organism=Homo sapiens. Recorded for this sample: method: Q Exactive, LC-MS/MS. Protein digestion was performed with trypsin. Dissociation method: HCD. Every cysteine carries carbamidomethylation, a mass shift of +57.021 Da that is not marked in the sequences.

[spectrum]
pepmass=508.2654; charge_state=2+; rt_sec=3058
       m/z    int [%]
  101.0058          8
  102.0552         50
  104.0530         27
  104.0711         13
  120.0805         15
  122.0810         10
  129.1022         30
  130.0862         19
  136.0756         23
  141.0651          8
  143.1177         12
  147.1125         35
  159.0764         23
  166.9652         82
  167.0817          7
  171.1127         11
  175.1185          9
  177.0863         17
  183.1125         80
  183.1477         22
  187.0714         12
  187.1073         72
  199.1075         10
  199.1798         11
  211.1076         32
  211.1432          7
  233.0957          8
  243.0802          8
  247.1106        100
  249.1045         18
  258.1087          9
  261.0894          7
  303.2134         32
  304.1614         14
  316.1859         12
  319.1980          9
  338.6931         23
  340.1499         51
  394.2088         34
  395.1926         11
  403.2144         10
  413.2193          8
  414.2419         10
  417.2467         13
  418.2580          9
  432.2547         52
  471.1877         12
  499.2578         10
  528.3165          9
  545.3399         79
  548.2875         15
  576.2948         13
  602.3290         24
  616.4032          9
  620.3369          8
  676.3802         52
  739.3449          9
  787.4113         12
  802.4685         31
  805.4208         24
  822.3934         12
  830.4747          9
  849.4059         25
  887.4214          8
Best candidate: [-17.0265]-QVEMLERK
Confidence: 99%
Runners-up: nothing close
PTMs: cyclisation to pyroglutamate on the N-terminus
Calculated monoisotopic mass: 1014.5168 Da
Share of listed intensity explained: 49%
Protein: IQ motif and SEC7 domain-containing protein 1 (IQSEC1, Q6DN90)
Location: 120-127
Organism: Homo sapiens
Precursor neutral mass: 1014.516 Da
Order not fixed by the main ion series: Q1-V2
Peak identities:
102.0552 imm E
104.0530 imm M
129.1022 y1-H2O
130.0862 y1-NH3
147.1125 y1
183.1125 a2
211.1076 b2
233.0957 internal-EM-CO
243.0802 internal-EM-H2O
261.0894 internal-EM
303.2134 y2
338.6931 y5^2
340.1499 b3
394.2088 y6-H2O^2
403.2144 y6^2
414.2419 y3-H2O
432.2547 y3
471.1877 b4
499.2578 precursor-H2O^2
528.3165 y4-NH3
545.3399 y4
676.3802 y5
787.4113 y6-H2O
805.4208 y6